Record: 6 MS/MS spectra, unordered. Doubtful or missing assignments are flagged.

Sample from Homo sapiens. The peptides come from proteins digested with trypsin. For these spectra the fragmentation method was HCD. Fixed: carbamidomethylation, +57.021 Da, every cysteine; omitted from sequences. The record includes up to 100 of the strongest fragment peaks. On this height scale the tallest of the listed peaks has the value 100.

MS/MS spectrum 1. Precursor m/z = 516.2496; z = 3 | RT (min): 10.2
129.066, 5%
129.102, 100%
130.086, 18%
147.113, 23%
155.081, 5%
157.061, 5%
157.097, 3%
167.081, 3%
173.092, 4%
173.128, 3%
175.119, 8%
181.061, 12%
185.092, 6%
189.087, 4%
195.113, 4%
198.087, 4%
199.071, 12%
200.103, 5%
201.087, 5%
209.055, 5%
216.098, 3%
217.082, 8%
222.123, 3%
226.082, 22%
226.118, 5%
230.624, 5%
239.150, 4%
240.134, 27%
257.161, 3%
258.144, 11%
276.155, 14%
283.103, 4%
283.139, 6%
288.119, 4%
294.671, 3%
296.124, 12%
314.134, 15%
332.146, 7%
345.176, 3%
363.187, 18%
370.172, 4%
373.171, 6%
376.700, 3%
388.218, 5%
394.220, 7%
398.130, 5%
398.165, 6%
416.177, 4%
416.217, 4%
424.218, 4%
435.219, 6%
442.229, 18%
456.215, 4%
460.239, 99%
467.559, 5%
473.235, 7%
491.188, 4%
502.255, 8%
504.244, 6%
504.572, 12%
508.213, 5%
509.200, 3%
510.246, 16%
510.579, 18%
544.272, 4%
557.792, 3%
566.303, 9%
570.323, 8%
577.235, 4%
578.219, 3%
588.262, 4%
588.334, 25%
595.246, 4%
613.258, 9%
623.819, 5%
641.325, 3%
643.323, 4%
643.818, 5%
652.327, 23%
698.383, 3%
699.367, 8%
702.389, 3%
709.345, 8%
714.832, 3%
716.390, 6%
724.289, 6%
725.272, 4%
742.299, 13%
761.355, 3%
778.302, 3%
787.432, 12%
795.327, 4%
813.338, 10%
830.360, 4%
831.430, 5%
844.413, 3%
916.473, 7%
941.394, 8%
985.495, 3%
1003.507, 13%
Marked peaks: 129.10 = y1-H2O, 130.09 = y1-NH3, 147.11 = y1, 157.10 = int(PS-CO), 167.08 = int(PS-H2O), 173.09 = y3-H2O^2, 185.09 = int(PS), 189.09 = int(SE-CO), 199.07 = int(SE-H2O), 200.10 = int(AQ), 201.09 = int(EA), 216.10 = a2, 217.08 = int(SE), 226.08 = b2-H2O, 230.62 = y4^2, 257.16 = int(QK), 258.14 = y2-H2O, 276.16 = y2, 283.10 = b3-H2O, 288.12 = int(SEA), 294.67 = y5^2, 296.12 = int(PSE-H2O), 314.13 = int(PSE), 345.18 = y3-H2O, 363.19 = y3, 394.22 = y7^2, 398.13 = b4-H2O, 416.18 = b8^2, 435.22 = y12^3, 442.23 = y4-H2O, 460.24 = y4, 473.24 = y13^3, 502.26 = y9^2, 510.25 = parent-H2O^3, 510.58 = parent-H2O^3 iso1, 557.79 = y10-NH3^2, 566.30 = y10^2, 570.32 = y5-H2O, 588.33 = y5, 613.26 = b6-H2O, 623.82 = y11^2, 643.32 = y12-H2O^2, 643.82 = y12-NH3^2, 652.33 = y12^2, 698.38 = y6-H2O, 699.37 = y6-NH3, 709.35 = y13^2, 716.39 = y6, 742.30 = b7-H2O, 787.43 = y7, 813.34 = b8-H2O, 916.47 = y8, 941.39 = b9-H2O, 985.50 = y9-H2O, 1003.51 = y9
Possible sequences: {"ENGDKSEAQKPSEK": "99%"}

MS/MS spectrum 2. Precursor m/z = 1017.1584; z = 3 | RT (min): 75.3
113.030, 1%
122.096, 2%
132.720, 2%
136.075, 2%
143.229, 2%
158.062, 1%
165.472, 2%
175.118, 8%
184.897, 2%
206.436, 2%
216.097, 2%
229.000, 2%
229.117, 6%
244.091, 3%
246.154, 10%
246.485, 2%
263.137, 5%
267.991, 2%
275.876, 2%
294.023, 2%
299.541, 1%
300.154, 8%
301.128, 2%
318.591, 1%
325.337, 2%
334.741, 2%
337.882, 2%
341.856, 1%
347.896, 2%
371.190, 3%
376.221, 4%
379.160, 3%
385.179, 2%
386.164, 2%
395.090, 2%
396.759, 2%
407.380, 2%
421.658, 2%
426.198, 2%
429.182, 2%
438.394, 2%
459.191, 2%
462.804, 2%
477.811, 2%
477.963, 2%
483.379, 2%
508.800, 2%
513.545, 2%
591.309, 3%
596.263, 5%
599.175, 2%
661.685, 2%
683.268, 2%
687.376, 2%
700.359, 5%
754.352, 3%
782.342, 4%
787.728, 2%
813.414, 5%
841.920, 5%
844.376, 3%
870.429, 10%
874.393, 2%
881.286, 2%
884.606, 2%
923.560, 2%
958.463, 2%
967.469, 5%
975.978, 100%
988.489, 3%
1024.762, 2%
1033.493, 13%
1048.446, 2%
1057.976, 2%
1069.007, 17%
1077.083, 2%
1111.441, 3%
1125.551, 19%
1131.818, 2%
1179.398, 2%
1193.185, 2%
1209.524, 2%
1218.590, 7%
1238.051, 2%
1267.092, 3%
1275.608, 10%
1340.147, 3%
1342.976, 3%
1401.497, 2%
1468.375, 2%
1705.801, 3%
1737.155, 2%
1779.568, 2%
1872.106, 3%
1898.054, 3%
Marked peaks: 175.12 = y1, 229.12 = b2, 246.15 = y2, 300.15 = b3, 301.13 = int(NW), 371.19 = b4, 385.18 = int(AAQN), 386.16 = int(DAAQ), 429.18 = int(QNW), 596.26 = b6-NH3, 687.38 = y7, 700.36 = y13^2, 782.34 = b7-NH3, 813.41 = y15^2, 841.92 = y16^2, 870.43 = y17^2, 967.47 = y19-NH3^2, 975.98 = y19^2, 1033.49 = y20^2, 1069.01 = y21^2, 1125.55 = y22^2, 1218.59 = y23^2, 1267.09 = y24-NH3^2, 1275.61 = y24^2
Possible sequences: {"IDAAQNWLADPNGGPEGEEQIRGALAEAR selected as M+1": "80%", "IDAAQ[Deamidated]NWLADPNGGPEGEEQIRGALAEAR": "5%"}

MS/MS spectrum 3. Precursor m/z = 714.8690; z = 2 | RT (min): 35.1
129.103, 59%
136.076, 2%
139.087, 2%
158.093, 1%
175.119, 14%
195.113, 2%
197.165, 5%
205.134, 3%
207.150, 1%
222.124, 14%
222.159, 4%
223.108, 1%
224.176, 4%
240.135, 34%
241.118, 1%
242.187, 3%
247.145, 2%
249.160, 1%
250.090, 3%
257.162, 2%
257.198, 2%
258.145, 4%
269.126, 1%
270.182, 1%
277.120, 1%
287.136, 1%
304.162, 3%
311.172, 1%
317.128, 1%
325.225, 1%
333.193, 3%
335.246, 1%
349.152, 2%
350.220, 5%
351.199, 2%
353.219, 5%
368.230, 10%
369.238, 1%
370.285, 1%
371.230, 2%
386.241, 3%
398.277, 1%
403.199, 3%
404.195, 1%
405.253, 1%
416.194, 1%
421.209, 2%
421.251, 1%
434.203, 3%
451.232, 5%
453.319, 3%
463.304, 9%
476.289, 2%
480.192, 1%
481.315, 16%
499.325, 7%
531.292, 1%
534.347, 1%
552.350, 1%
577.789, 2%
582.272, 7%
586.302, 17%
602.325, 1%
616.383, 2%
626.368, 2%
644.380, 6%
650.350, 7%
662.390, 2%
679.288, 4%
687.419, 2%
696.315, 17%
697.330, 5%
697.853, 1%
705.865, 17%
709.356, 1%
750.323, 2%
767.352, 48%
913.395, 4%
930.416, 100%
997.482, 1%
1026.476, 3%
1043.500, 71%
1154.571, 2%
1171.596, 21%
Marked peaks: 136.08 = Y immonium, 158.09 = y1-NH3, 175.12 = y1, 240.14 = b2-H2O, 241.12 = b2-NH3, 242.19 = int(KL), 257.20 = int(KK), 258.15 = b2, 277.12 = int(FE), 287.14 = y2-NH3, 304.16 = y2, 317.13 = int(ANM), 349.15 = int(YAN), 368.23 = b3-H2O, 370.29 = int(KKL), 386.24 = b3, 405.25 = int(KLY), 434.20 = y3-NH3, 451.23 = y3, 476.29 = int(KLYA), 480.19 = int(YANM), 481.32 = b4-H2O, 499.33 = b4, 577.79 = y9-NH3^2, 582.27 = y4, 586.30 = y9^2, 644.38 = b5-H2O, 650.35 = y10^2, 662.39 = b5, 679.29 = y5-NH3, 696.32 = y5, 705.87 = parent-H2O^2, 750.32 = y6-NH3, 767.35 = y6, 913.40 = y7-NH3, 930.42 = y7, 1026.48 = y8-NH3, 1043.50 = y8, 1154.57 = y9-NH3, 1171.60 = y9
Possible sequences: {"EKKLYANMFER": "99%"}

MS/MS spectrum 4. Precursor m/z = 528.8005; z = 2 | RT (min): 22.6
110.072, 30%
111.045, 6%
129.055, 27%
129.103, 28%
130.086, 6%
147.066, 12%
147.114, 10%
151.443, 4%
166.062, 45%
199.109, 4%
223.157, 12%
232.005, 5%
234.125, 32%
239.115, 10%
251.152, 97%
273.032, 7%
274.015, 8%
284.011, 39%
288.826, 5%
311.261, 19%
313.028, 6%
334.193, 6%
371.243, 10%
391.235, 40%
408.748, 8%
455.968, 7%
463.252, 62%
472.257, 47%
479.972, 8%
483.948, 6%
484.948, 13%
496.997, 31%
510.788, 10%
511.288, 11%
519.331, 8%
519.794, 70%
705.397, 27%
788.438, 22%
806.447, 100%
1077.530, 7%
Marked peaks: 110.07 = H immonium, 129.10 = y1-H2O, 130.09 = y1-NH3, 147.11 = y1, 223.16 = a2, 239.12 = int(HT), 251.15 = b2, 334.19 = b3-H2O, 391.24 = y3, 463.25 = y8-H2O^2, 472.26 = y8^2, 519.33 = y4, 519.79 = parent-H2O^2, 705.40 = y6, 788.44 = y7-H2O, 806.45 = y7
Possible sequences: {"IHTGEKPFK": "90%", "LHTGEKPFK": "10%"}

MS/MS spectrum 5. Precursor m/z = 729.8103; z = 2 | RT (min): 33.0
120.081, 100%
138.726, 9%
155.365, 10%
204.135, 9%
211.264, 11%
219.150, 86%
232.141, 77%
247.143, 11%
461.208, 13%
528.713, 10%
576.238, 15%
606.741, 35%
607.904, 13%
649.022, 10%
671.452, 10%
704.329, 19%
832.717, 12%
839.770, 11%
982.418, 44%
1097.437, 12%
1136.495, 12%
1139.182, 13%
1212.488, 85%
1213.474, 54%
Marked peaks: 120.08 = F immonium, 219.15 = a2, 232.14 = y2, 247.14 = b2, 461.21 = y4, 576.24 = y5, 606.74 = y10^2, 704.33 = y6, 982.42 = y8, 1097.44 = y9
Possible sequences: {"FVN[Deamidated]DYDKDNDGR": "99%"}

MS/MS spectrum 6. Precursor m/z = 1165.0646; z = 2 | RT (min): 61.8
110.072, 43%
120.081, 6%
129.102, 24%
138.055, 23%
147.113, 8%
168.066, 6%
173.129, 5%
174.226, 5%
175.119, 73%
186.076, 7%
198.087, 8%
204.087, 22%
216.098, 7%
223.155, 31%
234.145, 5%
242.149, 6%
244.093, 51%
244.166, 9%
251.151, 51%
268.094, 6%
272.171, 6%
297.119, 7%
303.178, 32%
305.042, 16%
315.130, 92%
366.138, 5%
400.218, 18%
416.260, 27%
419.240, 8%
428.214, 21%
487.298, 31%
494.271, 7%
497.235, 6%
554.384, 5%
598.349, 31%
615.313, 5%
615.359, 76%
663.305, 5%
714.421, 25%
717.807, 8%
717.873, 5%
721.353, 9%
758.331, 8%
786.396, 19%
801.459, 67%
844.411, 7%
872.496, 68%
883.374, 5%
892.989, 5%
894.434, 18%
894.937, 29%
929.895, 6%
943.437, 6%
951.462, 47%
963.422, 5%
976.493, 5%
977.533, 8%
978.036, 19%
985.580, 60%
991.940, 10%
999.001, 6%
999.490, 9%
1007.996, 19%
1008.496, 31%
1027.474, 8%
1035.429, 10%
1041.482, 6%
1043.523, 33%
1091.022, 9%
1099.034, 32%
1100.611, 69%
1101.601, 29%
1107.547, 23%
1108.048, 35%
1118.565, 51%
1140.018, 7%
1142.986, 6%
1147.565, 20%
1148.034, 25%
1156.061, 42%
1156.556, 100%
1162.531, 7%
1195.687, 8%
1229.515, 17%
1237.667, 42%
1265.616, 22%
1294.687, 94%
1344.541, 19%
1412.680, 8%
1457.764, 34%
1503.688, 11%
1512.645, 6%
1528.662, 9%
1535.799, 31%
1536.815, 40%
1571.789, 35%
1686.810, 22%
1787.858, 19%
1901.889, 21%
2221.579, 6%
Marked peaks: 110.07 = H immonium, 175.12 = y1, 216.10 = a2, 242.15 = int(LQ), 244.09 = b2, 297.12 = b3-H2O, 303.18 = y2, 315.13 = b3, 400.22 = a4, 416.26 = y3, 428.21 = b4, 487.30 = y4, 615.36 = y5, 714.42 = y6, 758.33 = b7, 786.40 = y14^2, 801.46 = y7, 872.50 = y8, 894.43 = y16^2, 894.94 = y16^2 iso1, 951.46 = y17^2, 985.58 = y9, 999.00 = y18-H2O^2, 999.49 = y18-NH3^2, 1008.00 = y18^2, 1008.50 = y18^2 iso1, 1035.43 = b9, 1043.52 = y19^2, 1099.03 = y20-NH3^2, 1100.61 = y10, 1107.55 = y20^2, 1108.05 = y20^2 iso1, 1156.06 = parent-H2O^2, 1156.56 = parent-NH3^2, 1229.52 = b11, 1237.67 = y11, 1294.69 = y12, 1344.54 = b12, 1457.76 = y13, 1528.66 = b14, 1571.79 = y14, 1686.81 = y15, 1787.86 = y16, 1901.89 = y17
Possible sequences: {"N[Deamidated]QALNTDNYGHDLASVQALQR": "85%", "NQ[Deamidated]ALNTDNYGHDLASVQALQR": "15%"}